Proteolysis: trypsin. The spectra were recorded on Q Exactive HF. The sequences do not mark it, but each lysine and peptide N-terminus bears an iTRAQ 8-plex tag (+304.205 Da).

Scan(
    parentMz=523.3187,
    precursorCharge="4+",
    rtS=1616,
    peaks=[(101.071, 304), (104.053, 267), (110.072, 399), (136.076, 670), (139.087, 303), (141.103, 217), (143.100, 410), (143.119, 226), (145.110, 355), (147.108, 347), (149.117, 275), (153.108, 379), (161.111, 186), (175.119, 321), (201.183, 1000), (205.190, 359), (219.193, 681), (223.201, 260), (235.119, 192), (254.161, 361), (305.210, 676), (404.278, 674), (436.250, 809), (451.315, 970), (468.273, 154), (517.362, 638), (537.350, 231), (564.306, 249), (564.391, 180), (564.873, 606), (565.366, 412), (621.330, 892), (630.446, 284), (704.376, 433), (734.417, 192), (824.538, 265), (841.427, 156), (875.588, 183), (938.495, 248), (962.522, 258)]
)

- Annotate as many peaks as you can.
  101.07 imm. Q | 104.05 imm. M | 305.21 intact tag | 436.25 b1+ | 451.32 y1+ | 564.31 b2+ | 564.39 y2+ | 564.87 y7++ | 621.33 b3+ | 734.42 b4+ | 875.59 y5+ | 962.52 b6+

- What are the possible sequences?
  MQGILDPRPTIIK, confident, 99%

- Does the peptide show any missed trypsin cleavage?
  There are none.

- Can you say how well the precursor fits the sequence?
  From the calculated m/z, 523.3208, an error of -4.1 ppm follows.

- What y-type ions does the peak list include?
  y1, y2, y5 and y7.

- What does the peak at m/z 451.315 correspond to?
  The peak at m/z 451.315 is assigned to y1+, which represents the last residue (K), charge 1+.